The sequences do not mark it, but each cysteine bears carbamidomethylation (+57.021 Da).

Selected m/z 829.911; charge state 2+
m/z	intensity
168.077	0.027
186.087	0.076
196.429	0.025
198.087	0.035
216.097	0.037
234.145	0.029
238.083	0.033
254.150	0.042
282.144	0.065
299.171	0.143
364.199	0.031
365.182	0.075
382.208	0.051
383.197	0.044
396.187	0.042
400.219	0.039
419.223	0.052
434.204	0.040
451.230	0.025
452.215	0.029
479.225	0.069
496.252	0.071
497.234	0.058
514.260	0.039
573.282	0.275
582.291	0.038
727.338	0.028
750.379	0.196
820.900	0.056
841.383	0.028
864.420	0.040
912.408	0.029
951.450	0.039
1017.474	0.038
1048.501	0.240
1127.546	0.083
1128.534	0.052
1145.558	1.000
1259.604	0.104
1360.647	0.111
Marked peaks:
ion	m/z
b2-H2O	168.077
b2	186.087
internal TN-H2O	198.087
internal TN	216.097
y2	234.145
b3-NH3	282.144
b3	299.171
b4-H2O	382.208
internal NPPS	396.187
b4	400.219
y4	419.223
b5-H2O	496.252
b5-NH3	497.234
b5	514.260
y11(2+)	573.282
y5	582.291
y7	750.379
precursor-H2O(2+)	820.900
y8	864.420
y9	951.450
y10	1048.501
y11-H2O	1127.546
y11-NH3	1128.534
y11	1145.558
y12	1259.604
y13	1360.647
Potential peptides:
1) QGITNPPSNPAYNASK (very high)
PTMs: none; Chemical formula: C71H111N21O25; Share of listed intensity explained: 85%; Species: Sordaria macrospora; Measured neutral mass: 1657.807 Da

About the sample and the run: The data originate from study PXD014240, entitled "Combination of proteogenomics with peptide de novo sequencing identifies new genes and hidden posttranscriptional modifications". Sample from Sordaria macrospora. Experimental condition: strain: R19027 (wild type); genotype: wild type; genome: PRJNA391581; material: mycelium; time: 7 days; medium: BMM liquid medium; method: trypsin digestion, pH 8. Proteolytic enzyme: trypsin.